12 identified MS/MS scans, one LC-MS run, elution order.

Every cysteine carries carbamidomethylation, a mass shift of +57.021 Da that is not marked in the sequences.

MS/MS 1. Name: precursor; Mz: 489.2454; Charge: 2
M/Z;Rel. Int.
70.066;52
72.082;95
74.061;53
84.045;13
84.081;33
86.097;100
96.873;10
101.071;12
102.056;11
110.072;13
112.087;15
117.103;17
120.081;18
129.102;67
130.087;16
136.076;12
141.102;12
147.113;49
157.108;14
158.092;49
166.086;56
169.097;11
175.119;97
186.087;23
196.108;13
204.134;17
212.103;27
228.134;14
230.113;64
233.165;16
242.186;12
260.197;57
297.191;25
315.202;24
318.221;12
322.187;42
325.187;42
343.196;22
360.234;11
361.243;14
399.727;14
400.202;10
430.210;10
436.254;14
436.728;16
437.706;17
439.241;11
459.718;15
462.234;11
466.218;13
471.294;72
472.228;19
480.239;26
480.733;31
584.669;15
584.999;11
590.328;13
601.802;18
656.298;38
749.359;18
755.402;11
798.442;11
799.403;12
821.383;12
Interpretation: RPSEGEFR (prob. 90%)
Modified residues: none; Bonds covered: 3 of 7
Labelled peaks: 175.119: y1, 322.187: y2, 821.383: y7, 656.298: b6, 157.108: y1-H2O, 158.092: y1-NH3, 480.239: p-H2O²⁺, 480.733: p-NH3²⁺, 70.066: imm. P, 84.045: imm. E-H2O, 102.056: imm. E, 112.087: imm. R-NH3, 120.081: imm. F

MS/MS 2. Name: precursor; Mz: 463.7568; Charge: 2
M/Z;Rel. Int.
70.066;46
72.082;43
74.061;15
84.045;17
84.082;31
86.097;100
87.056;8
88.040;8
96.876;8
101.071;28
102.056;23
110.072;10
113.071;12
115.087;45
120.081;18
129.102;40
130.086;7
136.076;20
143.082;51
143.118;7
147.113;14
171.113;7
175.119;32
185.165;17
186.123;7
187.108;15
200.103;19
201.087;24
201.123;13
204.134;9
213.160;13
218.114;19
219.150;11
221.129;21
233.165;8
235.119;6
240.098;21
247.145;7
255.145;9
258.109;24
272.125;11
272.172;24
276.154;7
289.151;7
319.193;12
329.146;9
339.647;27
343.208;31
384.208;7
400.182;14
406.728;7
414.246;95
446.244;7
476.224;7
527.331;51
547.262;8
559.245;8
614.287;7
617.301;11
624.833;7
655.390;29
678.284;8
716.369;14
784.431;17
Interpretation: AAEQIAAPR (prob. 99%)
Modified residues: none; Bonds covered: 7 of 8
Labelled peaks: 175.119: y1, 272.172: y2, 343.208: y3, 414.246: y4, 527.331: y5, 655.390: y6, 784.431: y7, 143.082: b2, 272.125: b3, 400.182: b4, 255.145: y2-NH3, 384.208: y7-NH3²⁺, 115.087: a2, 201.087: int(AE), 240.098: int(EQ-H2O), 258.109: int(EQ), 329.146: int(AEQ), 70.066: imm. P, 84.045: imm. E-H2O, 86.097: imm. L/I, 101.071: imm. Q, 102.056: imm. E

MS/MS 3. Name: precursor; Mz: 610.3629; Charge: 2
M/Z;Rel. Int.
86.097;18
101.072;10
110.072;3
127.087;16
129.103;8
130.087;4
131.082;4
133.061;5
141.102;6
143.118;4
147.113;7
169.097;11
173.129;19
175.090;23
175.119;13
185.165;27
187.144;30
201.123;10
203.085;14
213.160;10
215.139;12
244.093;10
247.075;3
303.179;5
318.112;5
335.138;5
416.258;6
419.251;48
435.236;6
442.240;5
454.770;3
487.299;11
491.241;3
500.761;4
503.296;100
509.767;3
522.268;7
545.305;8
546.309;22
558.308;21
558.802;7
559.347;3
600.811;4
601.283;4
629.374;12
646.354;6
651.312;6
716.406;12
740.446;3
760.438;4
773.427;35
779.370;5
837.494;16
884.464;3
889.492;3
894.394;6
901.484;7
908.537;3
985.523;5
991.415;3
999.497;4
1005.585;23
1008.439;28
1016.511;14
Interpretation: TIPAPPRPTAAK (prob. 90%)
Modified residues: none; Bonds covered: 5 of 11
Labelled peaks: 147.113: y1, 740.446: y7, 837.494: y8, 419.251: y8²⁺, 908.537: y9, 454.770: y9²⁺, 1005.585: y10, 503.296: y10²⁺, 215.139: b2, 129.103: y1-H2O, 130.087: y1-NH3, 201.123: y2-NH3, 716.406: b7-NH3, 187.144: a2, 86.097: imm. L/I
Another precursor seems to contribute: AMDQGSAAALQR (2+), giving 175.119: y1, 203.085: b2, 303.179: y2, 318.112: b3, 487.299: y4, 629.374: y6, 773.427: y8, 901.484: y9, 1016.511: y10

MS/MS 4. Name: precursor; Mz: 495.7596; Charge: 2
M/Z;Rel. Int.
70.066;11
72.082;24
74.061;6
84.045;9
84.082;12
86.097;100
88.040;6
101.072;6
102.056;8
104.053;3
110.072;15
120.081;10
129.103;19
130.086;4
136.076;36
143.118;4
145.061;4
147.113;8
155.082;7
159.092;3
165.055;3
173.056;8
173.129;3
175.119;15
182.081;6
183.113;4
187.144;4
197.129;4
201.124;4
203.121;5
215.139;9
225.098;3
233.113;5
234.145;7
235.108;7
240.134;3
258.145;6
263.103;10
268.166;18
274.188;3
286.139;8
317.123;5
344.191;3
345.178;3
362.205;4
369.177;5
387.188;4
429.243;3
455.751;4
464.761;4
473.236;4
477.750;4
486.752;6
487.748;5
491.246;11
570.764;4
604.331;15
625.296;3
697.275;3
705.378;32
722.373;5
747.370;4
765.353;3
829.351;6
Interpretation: DGLTLEQSK (prob. 99%)
Modified residues: none; Bonds covered: 7 of 8
Labelled peaks: 147.113: y1, 234.145: y2, 362.205: y3, 491.246: y4, 604.331: y5, 705.378: y6, 173.056: b2, 286.139: b3, 387.188: b4, 129.103: y1-H2O, 130.086: y1-NH3, 344.191: y3-H2O, 345.178: y3-NH3, 473.236: y4-H2O, 429.243: y8-H2O²⁺, 369.177: b4-H2O, 88.040: a1, 145.061: a2, 258.145: a3, 486.752: p-H2O²⁺, 187.144: int(LT-CO), 197.129: int(LT-H2O), 215.139: int(LT), 74.061: imm. T, 84.045: imm. E-H2O, 84.082: imm. K-NH3, 86.097: imm. L/I, 101.072: imm. Q, 102.056: imm. E

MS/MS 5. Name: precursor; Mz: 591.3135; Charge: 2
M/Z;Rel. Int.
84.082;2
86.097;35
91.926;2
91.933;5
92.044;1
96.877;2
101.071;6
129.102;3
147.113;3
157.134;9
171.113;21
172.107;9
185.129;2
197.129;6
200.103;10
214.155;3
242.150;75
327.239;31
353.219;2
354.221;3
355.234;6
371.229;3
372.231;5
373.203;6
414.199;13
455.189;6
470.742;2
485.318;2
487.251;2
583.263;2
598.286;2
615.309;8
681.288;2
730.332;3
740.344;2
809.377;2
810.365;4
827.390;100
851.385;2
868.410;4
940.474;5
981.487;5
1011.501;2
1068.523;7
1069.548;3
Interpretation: IGAIPDQNPEK (prob. 99%)
Modified residues: none; Bonds covered: 8 of 10
Labelled peaks: 147.113: y1, 487.251: y4, 615.309: y5, 730.332: y6, 827.390: y7, 414.199: y7²⁺, 940.474: y8, 470.742: y8²⁺, 1011.501: y9, 1068.523: y10, 171.113: b2, 242.150: b3, 355.234: b4, 129.102: y1-H2O, 598.286: y5-NH3, 809.377: y7-H2O, 810.365: y7-NH3, 214.155: a3, 327.239: a4, 157.134: int(AI-CO), 185.129: int(AI), 455.189: int(PDQN), 681.288: int(PDQNPE), 84.082: imm. K-NH3, 86.097: imm. L/I, 101.071: imm. Q

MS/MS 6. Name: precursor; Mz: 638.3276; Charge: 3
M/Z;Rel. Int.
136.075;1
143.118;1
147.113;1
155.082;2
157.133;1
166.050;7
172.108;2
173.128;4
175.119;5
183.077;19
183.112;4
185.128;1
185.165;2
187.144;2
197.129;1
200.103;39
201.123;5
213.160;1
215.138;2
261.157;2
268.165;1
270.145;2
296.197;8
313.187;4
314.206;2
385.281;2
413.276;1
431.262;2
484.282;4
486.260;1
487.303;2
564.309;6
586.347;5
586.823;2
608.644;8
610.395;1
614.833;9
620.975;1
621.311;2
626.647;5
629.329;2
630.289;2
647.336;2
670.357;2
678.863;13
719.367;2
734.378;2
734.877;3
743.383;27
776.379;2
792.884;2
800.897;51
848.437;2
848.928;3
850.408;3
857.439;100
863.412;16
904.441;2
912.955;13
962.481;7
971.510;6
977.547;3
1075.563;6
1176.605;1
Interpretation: AQLDEQTRPCNLAQLR (prob. 99%)
Modified residues: only the fixed ones; Bonds covered: 9 of 15
Labelled peaks: 175.119: y1, 487.303: y4, 971.510: y8, 486.260: y8²⁺, 564.309: y9²⁺, 614.833: y10²⁺, 678.863: y11²⁺, 743.383: y12²⁺, 800.897: y13²⁺, 857.439: y14²⁺, 200.103: b2, 313.187: b3, 734.378: y12-H2O²⁺, 734.877: y12-NH3²⁺, 848.437: y14-H2O²⁺, 848.928: y14-NH3²⁺, 912.955: y15-NH3²⁺, 183.077: b2-NH3, 172.108: a2, 157.133: int(LA-CO), 185.128: int(LA)

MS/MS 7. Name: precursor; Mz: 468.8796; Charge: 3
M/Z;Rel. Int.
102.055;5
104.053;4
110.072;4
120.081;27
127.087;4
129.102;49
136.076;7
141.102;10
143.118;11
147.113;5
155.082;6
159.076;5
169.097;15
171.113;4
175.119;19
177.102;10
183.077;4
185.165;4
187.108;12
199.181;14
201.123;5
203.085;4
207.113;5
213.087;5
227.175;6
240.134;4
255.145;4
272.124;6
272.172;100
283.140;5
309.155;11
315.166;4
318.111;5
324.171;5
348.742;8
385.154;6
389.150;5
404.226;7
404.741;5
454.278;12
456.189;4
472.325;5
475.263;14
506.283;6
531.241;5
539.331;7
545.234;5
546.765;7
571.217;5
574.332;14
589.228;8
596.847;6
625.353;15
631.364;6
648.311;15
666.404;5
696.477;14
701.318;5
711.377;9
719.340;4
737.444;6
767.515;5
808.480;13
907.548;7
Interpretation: EAAMADPANFDPR (prob. 99%)
Modified residues: none; Bonds covered: 6 of 12
Labelled peaks: 175.119: y1, 272.172: y2, 648.311: y5, 719.340: y6, 272.124: b3, 589.228: b6, 255.145: y2-NH3, 183.077: b2-H2O, 385.154: b4-H2O, 456.189: b5-H2O, 571.217: b6-H2O, 102.055: a1, 283.140: int(PAN), 318.111: int(MAD), 389.150: int(AMAD), 545.234: int(PANFD), 104.053: imm. M, 120.081: imm. F

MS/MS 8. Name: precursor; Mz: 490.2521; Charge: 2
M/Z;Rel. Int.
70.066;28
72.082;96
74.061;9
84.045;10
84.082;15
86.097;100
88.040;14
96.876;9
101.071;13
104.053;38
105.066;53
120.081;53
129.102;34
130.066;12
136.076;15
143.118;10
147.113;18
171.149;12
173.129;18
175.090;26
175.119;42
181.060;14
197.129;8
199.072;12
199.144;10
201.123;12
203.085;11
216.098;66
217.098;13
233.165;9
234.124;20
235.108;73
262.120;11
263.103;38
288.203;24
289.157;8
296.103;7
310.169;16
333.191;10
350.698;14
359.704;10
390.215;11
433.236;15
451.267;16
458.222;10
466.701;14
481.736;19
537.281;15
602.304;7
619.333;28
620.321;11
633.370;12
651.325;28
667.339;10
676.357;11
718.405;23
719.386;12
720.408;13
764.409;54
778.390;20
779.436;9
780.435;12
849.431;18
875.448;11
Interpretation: SQINFGWK (prob. 99%)
Modified residues: none; Bonds covered: 6 of 7
Labelled peaks: 147.113: y1, 333.191: y2, 390.215: y3, 537.281: y4, 651.325: y5, 764.409: y6, 216.098: b2, 129.102: y1-H2O, 875.448: y7-NH3, 199.072: b2-NH3, 481.736: p-NH3²⁺, 84.045: imm. Q-NH3, 84.082: imm. K-NH3, 86.097: imm. L/I, 101.071: imm. Q, 120.081: imm. F

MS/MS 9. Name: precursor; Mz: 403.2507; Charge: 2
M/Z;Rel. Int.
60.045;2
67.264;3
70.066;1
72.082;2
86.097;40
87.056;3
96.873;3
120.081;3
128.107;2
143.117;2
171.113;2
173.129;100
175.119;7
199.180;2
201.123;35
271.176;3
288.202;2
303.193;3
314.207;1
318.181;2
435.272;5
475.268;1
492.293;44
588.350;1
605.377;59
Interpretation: SLLGFIR (prob. 99%)
Modified residues: none; Bonds covered: 5 of 6
Labelled peaks: 175.119: y1, 288.202: y2, 435.272: y3, 492.293: y4, 605.377: y5, 303.193: y5²⁺, 201.123: b2, 314.207: b3, 271.176: y2-NH3, 475.268: y4-NH3, 588.350: y5-NH3, 60.045: a1, 173.129: a2, 143.117: int(LG-CO), 171.113: int(LG), 318.181: int(LGF), 86.097: imm. L/I, 120.081: imm. F

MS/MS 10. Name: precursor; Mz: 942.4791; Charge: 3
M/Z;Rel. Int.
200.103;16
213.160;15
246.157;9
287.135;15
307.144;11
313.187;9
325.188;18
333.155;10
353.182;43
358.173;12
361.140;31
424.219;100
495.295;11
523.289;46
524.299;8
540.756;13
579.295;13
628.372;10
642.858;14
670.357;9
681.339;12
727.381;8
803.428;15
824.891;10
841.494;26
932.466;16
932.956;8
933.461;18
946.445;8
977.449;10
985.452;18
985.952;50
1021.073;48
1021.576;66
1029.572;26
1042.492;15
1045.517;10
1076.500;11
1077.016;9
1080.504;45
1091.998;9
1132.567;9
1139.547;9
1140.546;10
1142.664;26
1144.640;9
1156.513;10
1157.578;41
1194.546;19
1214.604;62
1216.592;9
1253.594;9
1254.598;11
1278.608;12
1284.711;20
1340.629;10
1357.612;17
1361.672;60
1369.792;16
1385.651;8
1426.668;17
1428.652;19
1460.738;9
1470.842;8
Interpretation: IIRPAFTLGGSGGGIAYNPEEYAAICK (prob. 90%)
Modified residues: only the fixed ones; Bonds covered: 7 of 26
Labelled peaks: 307.144: y2, 1080.504: y9, 540.756: y9²⁺, 1194.546: y10, 1357.612: y11, 1428.652: y12, 1284.711: b14, 642.858: b14²⁺, 1132.567: b22²⁺

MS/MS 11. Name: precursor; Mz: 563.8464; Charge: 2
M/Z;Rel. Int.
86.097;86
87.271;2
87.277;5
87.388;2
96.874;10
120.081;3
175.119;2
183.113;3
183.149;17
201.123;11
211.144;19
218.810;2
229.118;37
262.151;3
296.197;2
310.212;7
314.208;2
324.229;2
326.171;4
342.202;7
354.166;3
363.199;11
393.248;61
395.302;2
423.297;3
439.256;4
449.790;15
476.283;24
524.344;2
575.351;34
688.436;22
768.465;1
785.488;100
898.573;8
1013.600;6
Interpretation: LDLPLVLTSR (prob. 99%)
Modified residues: none; Bonds covered: 9 of 9
Labelled peaks: 175.119: y1, 262.151: y2, 363.199: y3, 476.283: y4, 575.351: y5, 688.436: y6, 785.488: y7, 393.248: y7²⁺, 898.573: y8, 449.790: y8²⁺, 1013.600: y9, 229.118: b2, 342.202: b3, 439.256: b4, 768.465: y7-NH3, 201.123: a2, 314.208: a3, 183.149: int(LP-CO), 211.144: int(LP), 310.212: int(PLV), 324.229: int(LPL), 326.171: int(DLP), 423.297: int(LPLV), 524.344: int(PLVLT), 86.097: imm. L/I

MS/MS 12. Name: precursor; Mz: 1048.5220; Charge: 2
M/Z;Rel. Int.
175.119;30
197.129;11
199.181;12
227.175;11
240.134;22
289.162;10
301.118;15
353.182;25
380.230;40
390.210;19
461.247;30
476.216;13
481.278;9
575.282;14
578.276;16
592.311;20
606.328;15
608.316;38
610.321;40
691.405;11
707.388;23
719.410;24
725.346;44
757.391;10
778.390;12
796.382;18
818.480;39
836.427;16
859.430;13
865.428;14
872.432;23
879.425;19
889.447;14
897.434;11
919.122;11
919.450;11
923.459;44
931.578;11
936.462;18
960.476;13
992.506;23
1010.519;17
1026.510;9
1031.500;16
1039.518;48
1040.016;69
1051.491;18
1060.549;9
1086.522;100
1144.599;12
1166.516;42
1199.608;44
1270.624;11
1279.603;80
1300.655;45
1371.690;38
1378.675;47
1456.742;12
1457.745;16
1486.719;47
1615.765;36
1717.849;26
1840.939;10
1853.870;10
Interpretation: (-17.03)-QLQKEDATIYSEVFATNR (prob. 99%)
Modified residues: cyclisation to pyroglutamate on the N-terminus; Bonds covered: 16 of 17
Labelled peaks: 175.119: y1, 289.162: y2, 390.210: y3, 461.247: y4, 608.316: y5, 707.388: y6, 836.427: y7, 923.459: y8, 1086.522: y9, 1199.608: y10, 1300.655: y11, 1371.690: y12, 1486.719: y13, 1615.765: y14, 872.432: y15²⁺, 936.462: y16²⁺, 353.182: b3, 481.278: b4, 610.321: b5, 725.346: b6, 796.382: b7, 897.434: b8, 1010.519: b9, 592.311: b5-H2O, 879.425: b8-H2O, 992.506: b9-H2O, 197.129: a2, 1039.518: p-H2O²⁺, 1040.016: p-H2O²⁺ 13C

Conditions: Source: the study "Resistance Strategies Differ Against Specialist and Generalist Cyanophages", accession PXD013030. Proteolytic enzyme: trypsin. Fragmentation was carried out by HCD, with Q Exactive as the instrument.